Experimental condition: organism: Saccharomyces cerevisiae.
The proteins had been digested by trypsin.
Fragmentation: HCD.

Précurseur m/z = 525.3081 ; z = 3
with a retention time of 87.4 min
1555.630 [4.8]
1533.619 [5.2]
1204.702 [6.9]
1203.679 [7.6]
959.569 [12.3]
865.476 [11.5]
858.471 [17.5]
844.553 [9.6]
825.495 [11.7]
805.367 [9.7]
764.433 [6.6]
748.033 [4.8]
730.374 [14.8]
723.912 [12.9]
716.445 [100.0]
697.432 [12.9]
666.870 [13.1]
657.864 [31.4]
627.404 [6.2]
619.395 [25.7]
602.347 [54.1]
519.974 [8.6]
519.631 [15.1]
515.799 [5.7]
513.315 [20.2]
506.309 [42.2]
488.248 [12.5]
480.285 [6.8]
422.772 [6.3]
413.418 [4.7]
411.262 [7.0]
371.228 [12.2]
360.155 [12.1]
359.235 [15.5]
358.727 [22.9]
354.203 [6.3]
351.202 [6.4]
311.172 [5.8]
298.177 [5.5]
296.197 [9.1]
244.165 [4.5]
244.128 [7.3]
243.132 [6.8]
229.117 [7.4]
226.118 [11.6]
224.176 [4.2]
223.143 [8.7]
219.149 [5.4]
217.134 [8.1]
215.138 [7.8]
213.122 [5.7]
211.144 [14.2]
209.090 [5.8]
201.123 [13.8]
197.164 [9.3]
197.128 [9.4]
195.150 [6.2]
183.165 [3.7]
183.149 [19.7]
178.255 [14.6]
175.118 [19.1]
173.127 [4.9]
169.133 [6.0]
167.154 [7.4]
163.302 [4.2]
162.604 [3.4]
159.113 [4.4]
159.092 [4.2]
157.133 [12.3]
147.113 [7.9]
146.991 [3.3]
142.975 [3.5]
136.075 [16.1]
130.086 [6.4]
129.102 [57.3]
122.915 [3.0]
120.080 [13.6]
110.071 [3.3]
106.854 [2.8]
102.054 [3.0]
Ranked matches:
1. KIEPFDKPLFALR: 99%
PTMs: none
Error: -0.2 ppm
Explained intensity: 55%
Cleavages seen: 9 of 12
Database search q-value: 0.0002
Neutral mass: 1572.902 Da
Residues whose order the peaks leave open: K1-I2, P4-F5, A11-L12
Peak assignments: 102.054 (imm. E), 120.080 (imm. F), 175.118 (y1), 183.149 (int(PL-CO)), 211.144 (int(PL)), 215.138 (int(IE-CO)), 224.176 (b2-H2O), 243.132 (int(IE)), 244.128 (int(DK)), 354.203 (b3-NH3), 358.727 (y6(2+)), 359.235 (y3), 360.155 (int(PFD)), 371.228 (b3), 422.772 (y7(2+)), 480.285 (y8(2+)), 488.248 (int(PFDK)), 506.309 (y4), 519.631 (p-NH3(3+)), 602.347 (y10(2+)), 619.395 (y5), 657.864 (y11-H2O(2+)), 666.870 (y11(2+)), 716.445 (y6), 730.374 (b6), 844.553 (y7), 858.471 (b7), 959.569 (y8), 1203.679 (y10)